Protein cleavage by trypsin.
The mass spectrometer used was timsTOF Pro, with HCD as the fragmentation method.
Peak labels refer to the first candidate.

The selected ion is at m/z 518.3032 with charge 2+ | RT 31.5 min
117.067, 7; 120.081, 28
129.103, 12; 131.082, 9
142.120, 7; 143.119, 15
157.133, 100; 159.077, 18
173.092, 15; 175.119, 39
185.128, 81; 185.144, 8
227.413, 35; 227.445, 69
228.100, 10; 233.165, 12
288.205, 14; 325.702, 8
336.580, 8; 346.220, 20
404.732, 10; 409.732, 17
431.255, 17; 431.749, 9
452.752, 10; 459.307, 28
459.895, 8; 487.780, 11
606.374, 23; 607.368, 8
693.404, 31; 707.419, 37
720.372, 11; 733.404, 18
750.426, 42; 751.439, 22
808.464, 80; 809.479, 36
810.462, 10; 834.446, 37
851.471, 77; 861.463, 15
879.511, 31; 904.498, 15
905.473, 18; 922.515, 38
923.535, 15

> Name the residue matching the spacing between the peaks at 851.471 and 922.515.
It works out to 71.044, which fits alanine (A) (residue mass 71.037).

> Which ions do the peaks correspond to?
[(175.119, "y1 +R"), (346.220, "y2 +K(carb)"), (459.307, "y3 +L"), (606.374, "y4 +F"), (693.404, "y5 +S"), (750.426, "y6 +G"), (851.471, "y7 +T"), (922.515, "y8 +A"), (185.128, "b2 +IA"), (733.404, "y6-NH3"), (834.446, "y7-NH3"), (904.498, "y8-H2O"), (905.473, "y8-NH3"), (452.752, "y8-H2O++"), (157.133, "a2"), (131.082, "int TG-CO"), (159.077, "int TG"), (173.092, "int AT"), (120.081, "immonium F")]

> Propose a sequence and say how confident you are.
IATGSFLK(carb)R
Chance of being right: 90%
Competing matches: -

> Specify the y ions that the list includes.
y1, y2, y3, y4, y5, y6, y7 and y8.

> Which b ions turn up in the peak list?
b2.

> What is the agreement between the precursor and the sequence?
+4.4 ppm, based on a calculated m/z of 518.3009.